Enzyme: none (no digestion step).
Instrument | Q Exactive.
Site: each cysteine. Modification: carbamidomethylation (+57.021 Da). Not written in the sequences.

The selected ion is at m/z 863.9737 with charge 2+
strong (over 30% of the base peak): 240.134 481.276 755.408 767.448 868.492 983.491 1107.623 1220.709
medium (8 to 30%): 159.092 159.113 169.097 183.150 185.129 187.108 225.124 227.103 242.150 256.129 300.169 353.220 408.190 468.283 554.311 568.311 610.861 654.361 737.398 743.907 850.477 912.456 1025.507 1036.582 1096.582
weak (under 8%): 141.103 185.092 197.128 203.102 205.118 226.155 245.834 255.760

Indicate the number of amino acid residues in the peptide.
16 amino acid residues.

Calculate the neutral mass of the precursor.
The expression (m/z − 1.00728) × 2 evaluates to 1725.933 Da.

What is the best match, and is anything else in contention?
LPKEWLTPAALQSSVS - 0.99

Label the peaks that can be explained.
int PA-CO (141.10) | imm. W (159.09) | int PA (169.10) | a2 (183.15) | int AL (185.13) | y2-H2O (187.11) | y2 (205.12) | int PK (226.16) | int PAA (240.13) | int LQ (242.15) | int WL (300.17) | int PAAL (353.22) | b4 (468.28) | int PAALQ (481.28) | b10++ (554.31) | int PAALQS (568.31) | b11++ (610.86) | b5 (654.36) | int PKEWLT (755.41) | b6 (767.45) | b7-H2O (850.48) | b7 (868.49) | b9 (1036.58) | b10 (1107.62) | b11 (1220.71)

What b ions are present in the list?
b4, b5, b6, b7, b9, b10 and b11.

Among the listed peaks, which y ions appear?
y2.

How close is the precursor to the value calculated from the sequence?
The deviation from the calculated m/z of 863.9723 is +1.6 ppm.